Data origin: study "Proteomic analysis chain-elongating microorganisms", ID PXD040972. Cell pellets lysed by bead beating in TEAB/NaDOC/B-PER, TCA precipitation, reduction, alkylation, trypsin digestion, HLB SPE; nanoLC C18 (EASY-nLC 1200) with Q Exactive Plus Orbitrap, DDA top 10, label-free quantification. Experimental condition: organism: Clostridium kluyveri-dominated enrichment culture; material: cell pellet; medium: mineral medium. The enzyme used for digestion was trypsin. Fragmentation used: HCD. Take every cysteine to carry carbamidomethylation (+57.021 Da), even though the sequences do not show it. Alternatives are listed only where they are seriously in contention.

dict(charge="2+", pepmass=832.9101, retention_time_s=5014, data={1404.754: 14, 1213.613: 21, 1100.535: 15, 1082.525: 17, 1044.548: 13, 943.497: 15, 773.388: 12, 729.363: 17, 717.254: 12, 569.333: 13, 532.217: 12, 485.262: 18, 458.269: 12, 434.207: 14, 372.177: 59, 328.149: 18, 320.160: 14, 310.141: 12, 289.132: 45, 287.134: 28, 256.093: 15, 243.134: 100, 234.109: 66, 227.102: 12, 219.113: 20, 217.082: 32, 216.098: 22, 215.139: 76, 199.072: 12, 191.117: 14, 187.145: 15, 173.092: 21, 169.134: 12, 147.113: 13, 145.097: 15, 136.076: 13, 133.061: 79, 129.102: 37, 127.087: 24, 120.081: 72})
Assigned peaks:
243.134 → b2
133.061 → y1
215.139 → a2
120.081 → Imm-F
234.109 → y2
372.177 → b3
289.132 → int. CK
217.082 → y2-NH3
287.134 → y3-H2O
216.098 → y2-H2O
173.092 → int. AT
1213.613 → b10
219.113 → int. FA
328.149 → int. PET
485.262 → b4
1082.525 → b9-H2O
1100.535 → b9
145.097 → int. AT-CO
434.207 → y4-H2O
191.117 → int. FA-CO
320.160 → int. FAT
310.141 → int. PET-H2O
227.102 → int. PE
773.388 → b6
What it could be:
#1 LEEICKPETIFATN | near certain, 99%
Modifications: only the fixed ones; Molecular formula: C73H117N17O25S; Intensity explained: 76%; Bond coverage: 8 of 13; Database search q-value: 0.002; Residues whose order the peaks leave open: L1-E2, C5-K6, P7-T9, F11-A12